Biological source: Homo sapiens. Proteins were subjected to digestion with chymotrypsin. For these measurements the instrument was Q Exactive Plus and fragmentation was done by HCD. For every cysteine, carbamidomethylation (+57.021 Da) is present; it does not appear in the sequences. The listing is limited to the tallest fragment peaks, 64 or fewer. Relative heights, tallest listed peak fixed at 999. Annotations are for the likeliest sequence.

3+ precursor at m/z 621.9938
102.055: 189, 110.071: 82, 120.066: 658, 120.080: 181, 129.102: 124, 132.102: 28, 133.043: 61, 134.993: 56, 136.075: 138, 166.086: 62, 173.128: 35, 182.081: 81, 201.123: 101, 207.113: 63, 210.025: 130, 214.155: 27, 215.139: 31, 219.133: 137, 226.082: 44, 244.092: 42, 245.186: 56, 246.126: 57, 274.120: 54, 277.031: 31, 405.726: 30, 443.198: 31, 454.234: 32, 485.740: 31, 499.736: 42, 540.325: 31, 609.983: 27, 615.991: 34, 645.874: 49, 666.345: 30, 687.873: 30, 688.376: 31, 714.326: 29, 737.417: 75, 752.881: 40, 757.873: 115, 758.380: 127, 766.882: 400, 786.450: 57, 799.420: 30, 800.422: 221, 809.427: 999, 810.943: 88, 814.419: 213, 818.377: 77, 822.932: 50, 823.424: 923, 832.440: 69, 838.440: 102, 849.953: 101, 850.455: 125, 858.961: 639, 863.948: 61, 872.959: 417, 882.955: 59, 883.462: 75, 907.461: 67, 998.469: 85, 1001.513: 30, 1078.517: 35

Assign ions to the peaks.
102.055	a1+
120.066	y1+
120.080	imm F
201.123	y2-H2O+
219.133	y2+
226.082	b2-H2O+
244.092	b2+
615.991	parent-H2O+++
666.345	b11++
687.873	y13++
688.376	y13++ isotope
737.417	y14++
757.873	b14-H2O++
758.380	b14-H2O++ isotope
766.882	b14++
786.450	y8+
810.943	y15++
814.419	b15-H2O++
818.377	b7+
823.424	b15++
858.961	y16-H2O++
863.948	b16-H2O++
872.959	b16++
1078.517	b9+

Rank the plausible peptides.
ENFVGRDFLPRGSGIVT (almost certain, 99%)